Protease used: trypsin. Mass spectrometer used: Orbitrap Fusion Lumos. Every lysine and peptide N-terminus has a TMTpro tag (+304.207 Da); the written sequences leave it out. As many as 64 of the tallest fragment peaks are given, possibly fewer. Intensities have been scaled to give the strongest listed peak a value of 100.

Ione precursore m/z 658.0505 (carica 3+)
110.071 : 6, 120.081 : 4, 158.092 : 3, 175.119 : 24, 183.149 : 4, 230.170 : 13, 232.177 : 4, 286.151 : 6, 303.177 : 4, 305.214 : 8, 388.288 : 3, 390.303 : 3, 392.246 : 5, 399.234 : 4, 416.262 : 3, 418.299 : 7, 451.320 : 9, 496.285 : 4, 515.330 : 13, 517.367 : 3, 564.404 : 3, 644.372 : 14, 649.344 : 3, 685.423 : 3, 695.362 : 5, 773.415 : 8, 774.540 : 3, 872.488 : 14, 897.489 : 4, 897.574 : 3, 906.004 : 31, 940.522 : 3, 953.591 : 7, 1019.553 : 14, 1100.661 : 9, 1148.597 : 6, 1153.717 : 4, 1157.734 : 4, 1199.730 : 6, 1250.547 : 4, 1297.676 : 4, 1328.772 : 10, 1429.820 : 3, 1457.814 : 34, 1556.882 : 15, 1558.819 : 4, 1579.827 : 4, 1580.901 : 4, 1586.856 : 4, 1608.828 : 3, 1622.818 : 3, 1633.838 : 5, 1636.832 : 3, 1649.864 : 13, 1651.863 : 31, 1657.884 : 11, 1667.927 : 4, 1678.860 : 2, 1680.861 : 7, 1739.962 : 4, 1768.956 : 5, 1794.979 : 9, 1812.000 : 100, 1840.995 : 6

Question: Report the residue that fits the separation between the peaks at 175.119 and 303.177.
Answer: The gap equals 128.058 and corresponds to glutamine (Q), which has a residue mass of 128.059.

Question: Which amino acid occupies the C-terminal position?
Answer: The residue is arginine (R).

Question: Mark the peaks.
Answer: 175.12 -> y1, 303.18 -> y2, 416.26 -> y3, 515.33 -> y4, 644.37 -> y5, 773.42 -> y6, 872.49 -> y7, 1019.55 -> y8, 1148.60 -> y9, 1580.90 -> y10, 392.25 -> b1, 953.59 -> b3, 1100.66 -> b4, 1199.73 -> b5, 1328.77 -> b6, 1457.81 -> b7, 1556.88 -> b8, 158.09 -> y1-NH3, 286.15 -> y2-NH3, 399.23 -> y3-NH3, 1429.82 -> a7, 120.08 -> imm. F, 305.21 -> whole tag

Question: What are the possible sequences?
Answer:
1) SKEFVEEVIQR, 99%

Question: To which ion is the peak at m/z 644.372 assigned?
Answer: m/z 644.372 = y5; the last 5 residues (EVIQR), charge 1+.

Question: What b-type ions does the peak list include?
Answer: b1, b3, b4, b5, b6, b7 and b8.

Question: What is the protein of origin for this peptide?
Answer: von Willebrand factor (Vwf, Q8CIZ8), residues 1517 to 1527.

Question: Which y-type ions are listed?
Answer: y1, y2, y3, y4, y5, y6, y7, y8, y9 and y10.